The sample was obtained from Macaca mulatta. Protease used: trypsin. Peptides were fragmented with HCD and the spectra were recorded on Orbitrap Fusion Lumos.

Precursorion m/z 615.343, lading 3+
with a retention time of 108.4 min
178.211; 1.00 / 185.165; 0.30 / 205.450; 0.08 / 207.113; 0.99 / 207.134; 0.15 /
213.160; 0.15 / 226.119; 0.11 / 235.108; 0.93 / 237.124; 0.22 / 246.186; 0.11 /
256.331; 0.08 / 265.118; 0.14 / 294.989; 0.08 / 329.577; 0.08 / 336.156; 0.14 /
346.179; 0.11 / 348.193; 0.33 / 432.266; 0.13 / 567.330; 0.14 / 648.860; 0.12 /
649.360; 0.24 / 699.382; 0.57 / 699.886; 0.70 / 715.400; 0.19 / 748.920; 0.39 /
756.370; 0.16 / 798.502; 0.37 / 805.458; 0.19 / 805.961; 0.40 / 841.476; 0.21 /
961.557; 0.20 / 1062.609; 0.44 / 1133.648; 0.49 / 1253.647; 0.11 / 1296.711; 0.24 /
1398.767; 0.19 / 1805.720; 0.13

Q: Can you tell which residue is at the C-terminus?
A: K, lysine.

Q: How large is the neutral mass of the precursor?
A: By the relation M = (m/z − 1.00728) × 3, M is 1843.007 Da.

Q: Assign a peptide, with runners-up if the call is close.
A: YALVTYATYPRIWVK
Conf.: very high

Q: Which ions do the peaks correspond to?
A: y2+ = 246.19; y3+ = 432.27; y6+ = 798.50; y7+ = 961.56; y8+ = 1062.61; y9+ = 1133.65; y9++ = 567.33; y10+ = 1296.71; y10++ = 648.86; y11++ = 699.38; y12++ = 748.92; y13++ = 805.46; b2+ = 235.11; b3+ = 348.19; a2+ = 207.11; internal LV-CO = 185.17; internal LV = 213.16; internal TY-CO = 237.12; internal TY = 265.12; internal TYA = 336.16; y11++ isotope = 699.89